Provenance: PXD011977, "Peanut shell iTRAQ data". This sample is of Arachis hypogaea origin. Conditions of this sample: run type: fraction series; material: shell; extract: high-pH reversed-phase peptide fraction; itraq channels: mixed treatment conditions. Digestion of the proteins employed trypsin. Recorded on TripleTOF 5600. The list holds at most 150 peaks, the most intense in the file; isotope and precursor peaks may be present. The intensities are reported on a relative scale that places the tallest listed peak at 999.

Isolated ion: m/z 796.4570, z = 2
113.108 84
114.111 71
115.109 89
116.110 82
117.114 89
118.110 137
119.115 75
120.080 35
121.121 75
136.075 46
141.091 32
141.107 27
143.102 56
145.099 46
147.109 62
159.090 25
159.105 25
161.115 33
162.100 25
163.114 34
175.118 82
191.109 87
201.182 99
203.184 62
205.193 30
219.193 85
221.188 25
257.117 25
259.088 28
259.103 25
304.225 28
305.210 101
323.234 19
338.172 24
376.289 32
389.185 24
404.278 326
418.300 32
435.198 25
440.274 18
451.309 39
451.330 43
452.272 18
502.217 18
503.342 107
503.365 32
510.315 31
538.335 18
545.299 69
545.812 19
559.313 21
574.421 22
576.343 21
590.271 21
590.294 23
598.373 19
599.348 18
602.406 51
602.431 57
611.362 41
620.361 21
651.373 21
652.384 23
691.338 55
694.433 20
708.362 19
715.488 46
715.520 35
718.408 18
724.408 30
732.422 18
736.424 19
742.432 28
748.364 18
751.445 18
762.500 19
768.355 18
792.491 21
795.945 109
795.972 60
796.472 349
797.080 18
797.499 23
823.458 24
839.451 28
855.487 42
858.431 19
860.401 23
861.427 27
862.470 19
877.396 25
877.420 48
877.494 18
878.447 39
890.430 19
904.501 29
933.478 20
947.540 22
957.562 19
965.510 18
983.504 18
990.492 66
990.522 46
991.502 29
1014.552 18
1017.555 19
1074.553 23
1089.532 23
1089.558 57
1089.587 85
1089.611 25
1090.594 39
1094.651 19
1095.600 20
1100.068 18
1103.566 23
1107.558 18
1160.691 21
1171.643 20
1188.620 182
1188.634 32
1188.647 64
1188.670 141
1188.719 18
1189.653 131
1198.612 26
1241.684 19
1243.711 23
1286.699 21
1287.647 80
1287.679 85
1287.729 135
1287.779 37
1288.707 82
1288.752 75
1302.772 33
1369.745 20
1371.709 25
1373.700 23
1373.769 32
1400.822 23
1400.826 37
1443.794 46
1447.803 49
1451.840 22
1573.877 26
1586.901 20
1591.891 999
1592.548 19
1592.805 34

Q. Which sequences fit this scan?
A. [+304.2054]-VVVLWTANTER (99%)

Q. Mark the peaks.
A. 113.11 = reporter, 114.11 = reporter, 115.11 = reporter, 116.11 = reporter, 117.11 = reporter, 118.11 = reporter, 119.12 = reporter, 121.12 = reporter, 159.09 = immonium W, 175.12 = y1, 305.21 = tag ion, 376.29 = a1, 404.28 = b1, 502.22 = y4-NH3, 503.34 = b2, 545.30 = y9^2+, 574.42 = a3, 590.29 = y5, 602.41 = b3, 691.34 = y6, 715.49 = b4, 860.40 = y7-NH3, 877.42 = y7, 990.49 = y8, 991.50 = y8 isotope, 1089.56 = y9, 1188.63 = y10, 1288.75 = b9, 1591.89 = precursor

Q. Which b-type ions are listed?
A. b1, b2, b3, b4 and b9.

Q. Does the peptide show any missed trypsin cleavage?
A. None present.